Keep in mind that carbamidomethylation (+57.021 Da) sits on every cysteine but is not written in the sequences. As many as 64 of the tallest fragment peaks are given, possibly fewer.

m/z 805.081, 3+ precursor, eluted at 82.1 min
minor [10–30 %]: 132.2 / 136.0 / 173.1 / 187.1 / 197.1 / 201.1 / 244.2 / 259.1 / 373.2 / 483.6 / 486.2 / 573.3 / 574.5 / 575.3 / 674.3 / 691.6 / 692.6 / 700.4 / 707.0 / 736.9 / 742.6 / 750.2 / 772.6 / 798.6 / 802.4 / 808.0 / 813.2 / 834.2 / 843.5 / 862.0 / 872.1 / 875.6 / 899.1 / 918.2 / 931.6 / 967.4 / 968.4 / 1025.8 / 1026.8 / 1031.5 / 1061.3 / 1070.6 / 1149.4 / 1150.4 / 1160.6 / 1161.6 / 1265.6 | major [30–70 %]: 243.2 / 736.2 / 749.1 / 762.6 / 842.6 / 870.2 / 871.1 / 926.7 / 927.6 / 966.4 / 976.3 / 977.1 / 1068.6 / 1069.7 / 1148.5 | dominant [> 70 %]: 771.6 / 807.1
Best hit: SLTEEMALREPAAAAAALLGGEEI 99%
Elemental formula: C103H173N27O37S
Explained intensity: 30%
Bonds covered: 12 of 23
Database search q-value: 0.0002
Protein: Dickkopf-related protein 3 (DKK3, Q9UBP4)
Location: 327-350
Taxon: Homo sapiens
Precursor neutral mass: 2412.221 Da
Residues the ladder does not order: S1-L2, T3-M6, A7-L8, P11-A13, L19-E23
Interpreted peaks: {"771.6": "b15²⁺", "807.1": "b16²⁺", "736.2": "b14²⁺", "842.6": "b17²⁺", "762.6": "b15-H2O²⁺ or b7", "700.4": "b13²⁺", "1160.6": "b10", "132.2": "y1", "173.1": "a2", "899.1": "b18²⁺", "862.0": "y18²⁺", "1161.6": "b10+i", "201.1": "b2", "1031.5": "b9", "486.2": "y5-H2O", "875.6": "b8"}

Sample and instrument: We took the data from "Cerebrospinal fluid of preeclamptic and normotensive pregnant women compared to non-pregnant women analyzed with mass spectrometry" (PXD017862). Biological source: Homo sapiens. Recorded for this sample: material: cerebrospinal fluid; clinical group: preeclampsia. Proteolysis: trypsin. Mass spectrometer: Orbitrap Fusion Lumos. Fragment tolerance: 0.5 m/z.